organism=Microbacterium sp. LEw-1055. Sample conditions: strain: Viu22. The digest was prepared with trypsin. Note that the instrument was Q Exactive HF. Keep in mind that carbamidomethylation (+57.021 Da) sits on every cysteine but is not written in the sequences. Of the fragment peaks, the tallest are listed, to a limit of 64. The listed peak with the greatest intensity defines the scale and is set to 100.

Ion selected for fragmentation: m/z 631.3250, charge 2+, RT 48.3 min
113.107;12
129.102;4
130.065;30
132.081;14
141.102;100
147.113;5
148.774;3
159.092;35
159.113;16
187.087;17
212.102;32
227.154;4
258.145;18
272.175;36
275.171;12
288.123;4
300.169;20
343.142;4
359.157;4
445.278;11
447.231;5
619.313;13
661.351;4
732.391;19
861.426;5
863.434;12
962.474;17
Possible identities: {"IWTEATDAVQK": "99%"}
Mods: none; Monoisotopic mass: 1260.6350 Da; Backbone bonds with an ion: 7 of 10; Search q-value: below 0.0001; Order taken from the database: I1-W2, T6-D7, A8-V9
What each peak is: y1-H2O (129.10), y1 (147.11), Imm-W (159.09), y2-NH3 (258.15), a2 (272.18), y2 (275.17), b2 (300.17), int. ATDA (359.16), y4 (445.28), y6 (661.35), y7 (732.39), y8 (861.43), y9 (962.47)